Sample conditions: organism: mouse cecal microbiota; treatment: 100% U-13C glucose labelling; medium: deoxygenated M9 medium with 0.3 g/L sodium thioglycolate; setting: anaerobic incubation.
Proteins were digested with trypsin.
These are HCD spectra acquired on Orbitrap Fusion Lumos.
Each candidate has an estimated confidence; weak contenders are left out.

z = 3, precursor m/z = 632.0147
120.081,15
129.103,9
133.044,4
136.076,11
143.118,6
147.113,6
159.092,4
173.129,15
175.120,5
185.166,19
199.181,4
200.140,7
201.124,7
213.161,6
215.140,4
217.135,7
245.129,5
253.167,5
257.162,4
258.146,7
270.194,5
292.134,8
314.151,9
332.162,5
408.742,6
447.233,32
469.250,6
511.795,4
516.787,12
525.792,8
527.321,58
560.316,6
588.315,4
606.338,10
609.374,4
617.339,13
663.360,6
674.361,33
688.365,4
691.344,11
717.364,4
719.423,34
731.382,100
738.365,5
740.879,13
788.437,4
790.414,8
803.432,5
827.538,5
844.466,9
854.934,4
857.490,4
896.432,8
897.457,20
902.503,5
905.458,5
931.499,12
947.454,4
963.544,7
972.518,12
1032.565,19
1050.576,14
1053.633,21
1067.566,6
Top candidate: LLNHQLPFSIGGGIGQSR
How sure: confident
PTMs: none
Molecular formula: C84H136N26O24
Mass error: +0.1 ppm
Explained intensity: 55%
Cleavages seen: 11 of 17
Residues the ladder does not order: L1-Q5, G15-S17
Interpreted peaks:
120.081,15 "immonium F"
129.103,9 "?"
133.044,4 "?"
136.076,11 "?"
143.118,6 "?"
147.113,6 "?"
159.092,4 "?"
173.129,15 "SI-CO internal"
175.120,5 "y1"
185.166,19 "?"
199.181,4 "a2"
200.140,7 "?"
201.124,7 "SI internal"
213.161,6 "?"
215.140,4 "?"
217.135,7 "PF-CO internal"
245.129,5 "PF internal"
253.167,5 "?"
257.162,4 "?"
258.146,7 "SIG internal"
270.194,5 "?"
292.134,8 "?"
314.151,9 "PFS-H2O internal"
332.162,5 "PFS internal"
408.742,6 "b7 2+"
447.233,32 "y4"
469.250,6 "?"
511.795,4 "?"
516.787,12 "b9-H2O 2+"
525.792,8 "b9 2+"
527.321,58 "?"
560.316,6 "y5"
588.315,4 "y12 2+"
606.338,10 "b5"
609.374,4 "?"
617.339,13 "y6"
663.360,6 "?"
674.361,33 "y7"
688.365,4 "?"
691.344,11 "?"
717.364,4 "?"
719.423,34 "b6"
731.382,100 "y8"
738.365,5 "?"
740.879,13 "?"
788.437,4 "?"
790.414,8 "?"
803.432,5 "?"
827.538,5 "?"
844.466,9 "y9"
854.934,4 "?"
857.490,4 "?"
896.432,8 "?"
897.457,20 "?"
902.503,5 "?"
905.458,5 "?"
931.499,12 "y10"
947.454,4 "?"
963.544,7 "b8"
972.518,12 "?"
1032.565,19 "b9-H2O"
1050.576,14 "b9"
1053.633,21 "?"
1067.566,6 "?"